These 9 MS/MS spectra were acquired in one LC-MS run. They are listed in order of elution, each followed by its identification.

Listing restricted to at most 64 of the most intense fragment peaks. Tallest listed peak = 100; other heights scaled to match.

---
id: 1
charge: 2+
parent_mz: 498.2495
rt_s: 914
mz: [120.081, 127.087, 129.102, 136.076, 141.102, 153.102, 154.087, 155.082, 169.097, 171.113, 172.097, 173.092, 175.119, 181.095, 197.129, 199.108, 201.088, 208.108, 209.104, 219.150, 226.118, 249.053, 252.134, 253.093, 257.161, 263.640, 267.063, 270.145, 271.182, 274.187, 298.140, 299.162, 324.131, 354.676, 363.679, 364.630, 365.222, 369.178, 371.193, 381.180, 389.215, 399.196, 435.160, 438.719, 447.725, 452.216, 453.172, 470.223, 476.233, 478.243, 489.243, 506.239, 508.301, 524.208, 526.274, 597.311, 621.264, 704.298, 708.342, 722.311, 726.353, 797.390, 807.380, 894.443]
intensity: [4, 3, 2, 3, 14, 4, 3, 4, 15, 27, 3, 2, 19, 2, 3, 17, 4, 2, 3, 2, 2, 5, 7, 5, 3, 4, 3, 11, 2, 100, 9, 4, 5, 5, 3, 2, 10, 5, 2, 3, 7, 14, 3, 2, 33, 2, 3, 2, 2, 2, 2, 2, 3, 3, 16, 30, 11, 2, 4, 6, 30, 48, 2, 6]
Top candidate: TPAEAHDVR (prob. 99%)
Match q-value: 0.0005 | From protein: 3-methylcrotonyl CoA carboxylase (PTSG_07327, F2UJ36) | Location: 318-326 | Organism: Salpingoeca rosetta
Interpreted peaks: y1 175.119 | y2 274.187 | y3 389.215 | y4 526.274 | y4++ 263.640 | y5 597.311 | y5++ 299.162 | y6 726.353 | y6++ 363.679 | y7 797.390 | y7++ 399.196 | y8 894.443 | y8++ 447.725 | b2 199.108 | b3 270.145 | b5 470.223 | b7 722.311 | y2-NH3 257.161 | y6-H2O 708.342 | y6-H2O++ 354.676 | y8-H2O++ 438.719 | b2-H2O 181.095 | b3-H2O 252.134 | b4-H2O 381.180 | b5-H2O 452.216 | b7-H2O 704.298 | a2 171.113 | p-H2O++ 489.243 | int PA-CO 141.102 | int PA 169.097 | int AE-CO 173.092 | int AE 201.088 | int AH 209.104 | int HD 253.093 | int PAE 298.140 | int AHD 324.131 | int PAEA 369.178 | int EAHD 453.172 | int PAEAH 506.239 | int PAEAHD 621.264

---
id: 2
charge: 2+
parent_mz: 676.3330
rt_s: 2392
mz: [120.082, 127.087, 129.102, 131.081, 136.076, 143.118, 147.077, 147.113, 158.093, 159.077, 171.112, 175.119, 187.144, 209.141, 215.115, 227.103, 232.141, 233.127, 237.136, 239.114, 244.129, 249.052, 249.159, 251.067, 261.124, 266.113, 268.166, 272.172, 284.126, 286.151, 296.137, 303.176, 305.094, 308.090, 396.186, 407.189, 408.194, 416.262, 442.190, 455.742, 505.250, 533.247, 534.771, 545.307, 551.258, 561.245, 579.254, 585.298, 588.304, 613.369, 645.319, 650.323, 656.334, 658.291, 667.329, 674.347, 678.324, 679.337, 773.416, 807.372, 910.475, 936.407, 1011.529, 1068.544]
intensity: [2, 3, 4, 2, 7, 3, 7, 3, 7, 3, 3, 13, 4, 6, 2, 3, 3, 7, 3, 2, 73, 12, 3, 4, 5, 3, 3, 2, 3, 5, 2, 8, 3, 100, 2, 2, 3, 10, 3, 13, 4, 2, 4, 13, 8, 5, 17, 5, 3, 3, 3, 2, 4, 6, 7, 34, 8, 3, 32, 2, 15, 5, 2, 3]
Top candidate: [Gln->pyro-Glu]-QATGTHVEEIAGR (prob. 99%)
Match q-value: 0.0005 | From protein: Calcium-transporting ATPase (PTSG_06645, F2UFK8) | Location: 137-149 | Organism: Salpingoeca rosetta
Interpreted peaks: y1 175.119 | y2 232.141 | y3 303.176 | y4 416.262 | y5 545.307 | y6 674.347 | y7 773.416 | y8 910.475 | y8++ 455.742 | y9 1011.529 | y10 1068.544 | y10++ 534.771 | y11++ 585.298 | b3 284.126 | b5 442.190 | b6 579.254 | b7 678.324 | b8 807.372 | b9 936.407 | y1-NH3 158.093 | y2-NH3 215.115 | y3-NH3 286.151 | y6-H2O 656.334 | b3-H2O 266.113 | b6-H2O 561.245 | a6 551.258 | a7 650.323 | p-H2O++ 667.329 | int TG-CO 131.081 | int TG 159.077 | int HV-CO 209.141 | int HV 237.136 | int TH 239.114 | int GTH 296.137

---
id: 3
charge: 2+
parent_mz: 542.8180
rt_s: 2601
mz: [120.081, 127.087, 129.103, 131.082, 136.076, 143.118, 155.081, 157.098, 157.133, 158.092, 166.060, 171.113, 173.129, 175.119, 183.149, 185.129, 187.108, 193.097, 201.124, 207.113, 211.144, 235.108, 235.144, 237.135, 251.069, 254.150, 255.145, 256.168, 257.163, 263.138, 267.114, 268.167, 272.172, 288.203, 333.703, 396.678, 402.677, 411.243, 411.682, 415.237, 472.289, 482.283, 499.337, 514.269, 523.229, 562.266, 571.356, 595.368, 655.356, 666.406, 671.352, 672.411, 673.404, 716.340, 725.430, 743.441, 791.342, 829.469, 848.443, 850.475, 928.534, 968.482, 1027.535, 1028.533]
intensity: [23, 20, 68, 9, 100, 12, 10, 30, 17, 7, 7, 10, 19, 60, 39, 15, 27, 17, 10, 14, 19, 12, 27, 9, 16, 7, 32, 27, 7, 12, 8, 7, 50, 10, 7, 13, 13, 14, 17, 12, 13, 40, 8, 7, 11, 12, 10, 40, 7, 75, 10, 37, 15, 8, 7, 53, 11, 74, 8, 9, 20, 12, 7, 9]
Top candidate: GVVYAIAHVR (prob. 99%)
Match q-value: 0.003 | From protein: Prolyl endopeptidase (PTSG_12836, F2UM62) | Location: 571-580 | Organism: Salpingoeca rosetta
Interpreted peaks: y1 175.119 | y3 411.243 | y4 482.283 | y5 595.368 | y6 666.406 | y6++ 333.703 | y7 829.469 | y7++ 415.237 | y8 928.534 | b2 157.098 | b3 256.168 | y1-NH3 158.092 | y2-NH3 257.163 | a2 129.103 | int AI-CO 157.133 | int AI 185.129 | int YA-CO 207.113 | int YA 235.108 | int VY-CO 235.144 | int HV 237.135 | int VY 263.138 | immonium Y 136.076

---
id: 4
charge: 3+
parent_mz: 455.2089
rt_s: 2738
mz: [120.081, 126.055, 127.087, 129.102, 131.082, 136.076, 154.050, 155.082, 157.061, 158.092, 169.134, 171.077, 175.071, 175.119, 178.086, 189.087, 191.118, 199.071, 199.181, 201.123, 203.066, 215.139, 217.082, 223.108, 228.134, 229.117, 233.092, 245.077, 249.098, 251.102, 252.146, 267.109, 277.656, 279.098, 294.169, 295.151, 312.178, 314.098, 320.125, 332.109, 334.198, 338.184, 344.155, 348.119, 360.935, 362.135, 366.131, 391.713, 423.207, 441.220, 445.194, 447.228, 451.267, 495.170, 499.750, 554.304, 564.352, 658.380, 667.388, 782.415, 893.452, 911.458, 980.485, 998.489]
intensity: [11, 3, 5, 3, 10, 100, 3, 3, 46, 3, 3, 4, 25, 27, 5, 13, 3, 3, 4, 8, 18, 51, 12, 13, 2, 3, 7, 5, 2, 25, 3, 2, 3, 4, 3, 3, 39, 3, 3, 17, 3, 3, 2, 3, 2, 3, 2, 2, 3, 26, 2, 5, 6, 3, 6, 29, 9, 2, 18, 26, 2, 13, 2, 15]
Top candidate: SDYSEDLLEHR (prob. 99%)
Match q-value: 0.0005 | From protein: Ligand-gated channel (GCM10007049_12060, A0A918PTV3) | Location: 367-377 | Organism: Echinicola pacifica
Interpreted peaks: y1 175.119 | y2 312.178 | y3 441.220 | y4 554.304 | y4++ 277.656 | y5 667.388 | y5++ 334.198 | y6 782.415 | y6++ 391.713 | y7 911.458 | y8 998.489 | y8++ 499.750 | b2 203.066 | b3 366.131 | y1-NH3 158.092 | y2-H2O 294.169 | y2-NH3 295.151 | y3-H2O 423.207 | y7-H2O 893.452 | y7-H2O++ 447.228 | y8-H2O 980.485 | b3-H2O 348.119 | a2 175.071 | int SE-CO 189.087 | int SE-H2O 199.071 | int DL-CO 201.123 | int SE 217.082 | int YS-CO 223.108 | int DL 229.117 | int YS-H2O 233.092 | int ED 245.077 | int EH-H2O 249.098 | int YS 251.102 | int EH 267.109 | int DY 279.098 | int SED-H2O 314.098 | int SED 332.109 | int SEDL 445.194 | int DYSE 495.170 | immonium Y 136.076

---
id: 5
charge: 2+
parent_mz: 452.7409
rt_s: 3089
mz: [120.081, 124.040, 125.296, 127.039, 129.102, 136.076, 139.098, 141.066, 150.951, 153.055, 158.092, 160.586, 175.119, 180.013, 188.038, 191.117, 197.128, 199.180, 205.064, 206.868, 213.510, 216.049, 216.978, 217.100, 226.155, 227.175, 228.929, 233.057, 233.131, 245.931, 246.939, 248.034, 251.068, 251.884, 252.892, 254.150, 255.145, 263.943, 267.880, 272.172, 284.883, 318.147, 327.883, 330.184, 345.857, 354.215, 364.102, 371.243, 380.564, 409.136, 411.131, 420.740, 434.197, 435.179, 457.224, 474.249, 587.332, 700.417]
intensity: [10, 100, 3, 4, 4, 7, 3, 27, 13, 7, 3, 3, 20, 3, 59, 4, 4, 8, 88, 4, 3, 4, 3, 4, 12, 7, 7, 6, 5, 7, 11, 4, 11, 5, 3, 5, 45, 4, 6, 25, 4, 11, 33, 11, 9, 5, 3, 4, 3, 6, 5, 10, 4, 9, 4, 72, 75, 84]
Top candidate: GM[+15.9949]LLCVPR (prob. 90%)
From protein: 3-methyl-2-oxobutanoate dehydrogenase (2-methylpropanoyl-transferring) (GCM10007049_32860, A0A918QAA8) | Location: 608-615 | Organism: Echinicola pacifica
Interpreted peaks: y1 175.119 | y2 272.172 | y3 371.243 | y4 474.249 | y5 587.332 | y6 700.417 | b2 205.064 | b3 318.147 | y1-NH3 158.092 | y2-NH3 255.145 | y3-NH3 354.215 | y4-NH3 457.224 | b2-CH4SO 141.066 | b3-CH4SO 254.150 | p-CH4SO++ 420.740 | int VP 197.128 | int LL-CO 199.180 | int LC 217.100 | int LL 227.175 | int LLC 330.184

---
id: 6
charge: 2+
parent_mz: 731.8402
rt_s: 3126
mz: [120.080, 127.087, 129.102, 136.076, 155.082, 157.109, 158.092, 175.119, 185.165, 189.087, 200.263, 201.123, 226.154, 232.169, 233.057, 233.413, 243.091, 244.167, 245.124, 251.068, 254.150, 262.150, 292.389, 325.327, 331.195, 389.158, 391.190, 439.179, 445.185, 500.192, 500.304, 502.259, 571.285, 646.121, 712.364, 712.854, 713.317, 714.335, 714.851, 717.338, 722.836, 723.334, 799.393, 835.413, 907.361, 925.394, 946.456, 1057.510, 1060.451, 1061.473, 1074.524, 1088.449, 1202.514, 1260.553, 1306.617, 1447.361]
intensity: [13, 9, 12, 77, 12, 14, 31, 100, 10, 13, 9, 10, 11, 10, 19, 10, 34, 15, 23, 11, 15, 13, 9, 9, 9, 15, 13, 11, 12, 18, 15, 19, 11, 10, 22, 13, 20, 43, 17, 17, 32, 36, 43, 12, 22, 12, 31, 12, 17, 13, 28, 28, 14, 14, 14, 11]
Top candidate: [+42.0106]-SCRQFSSSYLSR (prob. 90%)
From protein: Keratin, type I cytoskeletal 9 (KRT9, P35527) | Location: 2-13 | Organism: Homo sapiens
Interpreted peaks: y1 175.119 | y2 262.150 | y6 712.364 | y7 799.393 | y8 946.456 | y9 1074.524 | b2 233.057 | b3 389.158 | b8 925.394 | b9 1088.449 | y1-H2O 157.109 | y1-NH3 158.092 | y2-NH3 245.124 | y7-H2O++ 391.190 | y9-NH3 1057.510 | b4-NH3 500.192 | b8-H2O 907.361 | a9 1060.451 | p-H2O++ 722.836 | p-NH3++ 723.334 | int LS 201.123 | immonium F 120.080 | immonium Y 136.076

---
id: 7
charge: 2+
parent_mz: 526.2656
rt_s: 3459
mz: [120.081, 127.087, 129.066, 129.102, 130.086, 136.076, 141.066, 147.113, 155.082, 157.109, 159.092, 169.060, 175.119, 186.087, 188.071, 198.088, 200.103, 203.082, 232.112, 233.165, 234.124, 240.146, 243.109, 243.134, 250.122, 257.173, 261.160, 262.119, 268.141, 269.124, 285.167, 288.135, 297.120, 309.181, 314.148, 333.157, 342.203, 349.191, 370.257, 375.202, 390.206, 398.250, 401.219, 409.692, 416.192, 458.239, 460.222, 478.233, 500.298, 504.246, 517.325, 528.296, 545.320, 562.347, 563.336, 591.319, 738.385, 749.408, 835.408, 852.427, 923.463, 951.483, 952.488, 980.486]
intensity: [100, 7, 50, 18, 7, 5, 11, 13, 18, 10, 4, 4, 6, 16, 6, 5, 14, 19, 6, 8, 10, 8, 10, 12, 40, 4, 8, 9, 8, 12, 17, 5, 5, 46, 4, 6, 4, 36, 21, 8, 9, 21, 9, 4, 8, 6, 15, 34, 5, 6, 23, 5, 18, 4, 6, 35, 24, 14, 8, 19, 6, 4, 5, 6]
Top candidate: AGANFLEVCK (prob. 90%)
Interpreted peaks: y1 147.113 | y2 250.122 | y3 349.191 | y4 478.233 | y5 591.319 | y6 738.385 | y7 852.427 | y8 923.463 | y9 980.486 | b2 129.066 | b3 200.103 | b4 314.148 | y1-H2O 129.102 | y1-NH3 130.086 | y2-H2O 232.112 | y4-H2O 460.222 | y7-NH3 835.408 | b4-NH3 297.120 | int AN 186.087 | int FL-CO 233.165 | int NF-CO 234.124 | int GAN 243.109 | int LE 243.134 | int FL 261.160 | int NF 262.119 | int ANF 333.157 | int LEV 342.203 | int NFL 375.202 | int NFLE 504.246 | immonium F 120.081

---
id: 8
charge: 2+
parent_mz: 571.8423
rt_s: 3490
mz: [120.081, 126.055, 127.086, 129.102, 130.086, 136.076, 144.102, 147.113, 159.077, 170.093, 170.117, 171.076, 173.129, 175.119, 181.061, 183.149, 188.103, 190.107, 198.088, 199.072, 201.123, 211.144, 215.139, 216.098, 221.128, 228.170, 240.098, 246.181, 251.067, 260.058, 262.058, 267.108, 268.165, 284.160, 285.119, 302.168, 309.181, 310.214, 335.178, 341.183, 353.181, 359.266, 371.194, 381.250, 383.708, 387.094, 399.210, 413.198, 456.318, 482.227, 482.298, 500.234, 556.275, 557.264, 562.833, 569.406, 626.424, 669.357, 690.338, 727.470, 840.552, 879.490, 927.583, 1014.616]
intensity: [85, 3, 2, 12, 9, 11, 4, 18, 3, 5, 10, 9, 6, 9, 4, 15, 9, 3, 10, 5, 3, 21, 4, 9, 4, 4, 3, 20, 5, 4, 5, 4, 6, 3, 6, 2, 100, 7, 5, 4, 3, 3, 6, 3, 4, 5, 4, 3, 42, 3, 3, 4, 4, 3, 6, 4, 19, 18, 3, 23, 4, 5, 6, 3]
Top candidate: QSSLTGLPIVK (prob. 99%)
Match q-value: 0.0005 | From protein: Alpha-glucosidase (GCM10007049_02960, A0A918PKW6) | Location: 570-580 | Organism: Echinicola pacifica
Interpreted peaks: y1 147.113 | y2 246.181 | y3 359.266 | y4 456.318 | y5 569.406 | y6 626.424 | y7 727.470 | y8 840.552 | y9 927.583 | y10 1014.616 | b2 216.098 | y1-H2O 129.102 | y1-NH3 130.086 | y2-H2O 228.170 | b2-H2O 198.088 | b2-NH3 199.072 | b3-H2O 285.119 | b5-NH3 500.234 | b6-H2O 556.275 | b7-H2O 669.357 | b9-H2O 879.490 | a2 188.103 | p-H2O++ 562.833 | int GLP 268.165 | int PIV 310.214 | int GLPI 381.250

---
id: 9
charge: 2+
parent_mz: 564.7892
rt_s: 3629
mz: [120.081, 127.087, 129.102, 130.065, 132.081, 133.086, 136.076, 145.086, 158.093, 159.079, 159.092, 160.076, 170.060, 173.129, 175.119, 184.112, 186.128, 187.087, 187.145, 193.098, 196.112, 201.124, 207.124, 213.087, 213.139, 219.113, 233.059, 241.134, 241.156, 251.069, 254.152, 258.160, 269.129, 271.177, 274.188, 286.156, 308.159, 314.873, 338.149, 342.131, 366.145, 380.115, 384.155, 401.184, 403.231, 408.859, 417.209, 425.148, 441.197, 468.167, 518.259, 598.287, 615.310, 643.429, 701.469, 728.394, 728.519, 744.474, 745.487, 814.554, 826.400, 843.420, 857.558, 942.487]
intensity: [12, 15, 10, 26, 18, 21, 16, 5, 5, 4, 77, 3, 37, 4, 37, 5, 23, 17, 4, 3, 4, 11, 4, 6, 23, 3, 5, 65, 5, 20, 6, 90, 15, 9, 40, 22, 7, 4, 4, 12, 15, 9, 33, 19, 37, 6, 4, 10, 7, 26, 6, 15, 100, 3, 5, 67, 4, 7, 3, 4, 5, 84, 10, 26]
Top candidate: WVDIPDEVR (prob. 99%)
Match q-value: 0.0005 | From protein: Tryptophan synthase beta chain (trpB, A0A918PQY3) | Location: 64-72 | Organism: Echinicola pacifica
Interpreted peaks: y1 175.119 | y2 274.188 | y3 403.231 | y4 518.259 | y5 615.310 | y5++ 308.159 | y6 728.394 | y7 843.420 | y8 942.487 | b2 286.156 | b3 401.184 | y1-NH3 158.093 | y5-NH3 598.287 | y7-NH3 826.400 | a2 258.160 | int PD 213.087 | int PDE 342.131 | int DIPD 441.197 | immonium W 159.092

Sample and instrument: Digestion of the proteins employed trypsin.